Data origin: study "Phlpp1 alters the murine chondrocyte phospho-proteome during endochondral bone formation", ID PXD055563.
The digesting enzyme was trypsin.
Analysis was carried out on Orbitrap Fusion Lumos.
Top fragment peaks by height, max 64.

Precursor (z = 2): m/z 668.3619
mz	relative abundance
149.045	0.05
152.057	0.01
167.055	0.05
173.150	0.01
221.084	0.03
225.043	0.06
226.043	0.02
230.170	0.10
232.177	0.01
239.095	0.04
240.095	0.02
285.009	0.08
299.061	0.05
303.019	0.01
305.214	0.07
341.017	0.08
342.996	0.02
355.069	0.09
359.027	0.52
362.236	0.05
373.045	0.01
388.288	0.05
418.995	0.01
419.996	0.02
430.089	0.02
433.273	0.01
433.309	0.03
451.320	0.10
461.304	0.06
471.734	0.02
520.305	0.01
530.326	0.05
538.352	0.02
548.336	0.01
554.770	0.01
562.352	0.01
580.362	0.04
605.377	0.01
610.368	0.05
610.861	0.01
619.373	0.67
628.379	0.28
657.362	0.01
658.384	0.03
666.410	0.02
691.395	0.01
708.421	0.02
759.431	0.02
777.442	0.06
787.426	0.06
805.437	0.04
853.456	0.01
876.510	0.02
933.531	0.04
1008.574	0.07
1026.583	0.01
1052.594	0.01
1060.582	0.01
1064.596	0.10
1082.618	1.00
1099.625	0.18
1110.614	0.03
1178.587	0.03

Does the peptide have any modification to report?
Yes, it carries a TMTpro tag on the N-terminus, phosphorylation on S5 and a TMTpro tag on K7.

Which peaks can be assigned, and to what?
451.320: y1, 362.236: b1, 433.273: b2, 433.309: y1-H2O, 876.510: y6-H3PO4, 787.426: b6-H3PO4, 619.373: parent-H3PO4++, 305.214: tag ion

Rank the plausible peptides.
[TMTpro]-GALDS[Phospho]GK[TMTpro]
Estimated probability: 90%

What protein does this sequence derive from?
BCL-6 corepressor-like protein 1 (Bcorl1, A2AQH4), residues 1165 to 1171.

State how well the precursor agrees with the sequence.
Referenced to the computed m/z of 668.3619, the error is 0.0 ppm.

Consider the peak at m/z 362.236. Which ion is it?
What appears at m/z 362.236 is b1, namely the first residue (G), charge 1+.